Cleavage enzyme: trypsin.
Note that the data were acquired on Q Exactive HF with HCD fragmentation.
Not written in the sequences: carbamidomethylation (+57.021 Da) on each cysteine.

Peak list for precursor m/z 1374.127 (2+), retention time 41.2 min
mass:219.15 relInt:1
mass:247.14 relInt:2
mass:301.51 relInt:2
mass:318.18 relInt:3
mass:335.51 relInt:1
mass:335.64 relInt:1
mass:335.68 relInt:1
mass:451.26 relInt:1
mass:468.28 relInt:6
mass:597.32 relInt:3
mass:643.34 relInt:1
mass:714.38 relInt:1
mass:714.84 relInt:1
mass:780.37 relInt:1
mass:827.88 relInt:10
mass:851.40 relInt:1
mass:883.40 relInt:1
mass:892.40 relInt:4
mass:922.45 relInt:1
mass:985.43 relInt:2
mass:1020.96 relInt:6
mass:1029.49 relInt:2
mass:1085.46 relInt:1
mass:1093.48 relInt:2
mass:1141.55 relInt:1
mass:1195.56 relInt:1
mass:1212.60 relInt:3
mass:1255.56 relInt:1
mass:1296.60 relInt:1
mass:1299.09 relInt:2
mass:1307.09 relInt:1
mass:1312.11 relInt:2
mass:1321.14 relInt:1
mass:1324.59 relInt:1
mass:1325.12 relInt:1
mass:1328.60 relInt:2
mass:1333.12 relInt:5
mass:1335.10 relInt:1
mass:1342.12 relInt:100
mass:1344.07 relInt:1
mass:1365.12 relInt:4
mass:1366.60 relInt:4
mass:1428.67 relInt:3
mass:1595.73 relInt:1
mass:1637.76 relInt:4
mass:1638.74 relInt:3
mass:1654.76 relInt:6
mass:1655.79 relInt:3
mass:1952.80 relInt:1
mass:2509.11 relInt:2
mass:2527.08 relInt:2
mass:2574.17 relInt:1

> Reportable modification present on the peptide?
Yes, it is modified: oxidation on M5.

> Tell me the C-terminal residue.
Arginine [R].

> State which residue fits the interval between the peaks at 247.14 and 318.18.
Subtraction gives 71.04, which matches the residue mass of alanine (A) (71.04).

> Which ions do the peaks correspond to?
a2 219.15, b2 247.14, b3 318.18, y3-NH3 451.26, y3 468.28, y4 597.32, b6-CH4SO 643.34, b7-CH4SO 714.38, y13(2+) 714.84, y6-NH3 780.37, y15(2+) 827.88, y7-NH3 851.40, y16-H2O(2+) 883.40, y16(2+) 892.40, y8-NH3 922.45, y18(2+) 985.43, y19(2+) 1020.96, b10-CH4SO 1029.49, y20(2+) 1085.46, b10 1093.48, y10 1141.55, y11-NH3 1195.56, y11 1212.60, y12-NH3 1324.59, p-CH4SO(2+) 1342.12, p-H2O(2+) 1365.12, y13 1428.67, y15-NH3 1637.76, y15 1654.76, y18-NH3 1952.80

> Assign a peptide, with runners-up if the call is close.
1) FVALM[+15.9949]EAGEEPESEAAMAAAEEHRR: firm, 99%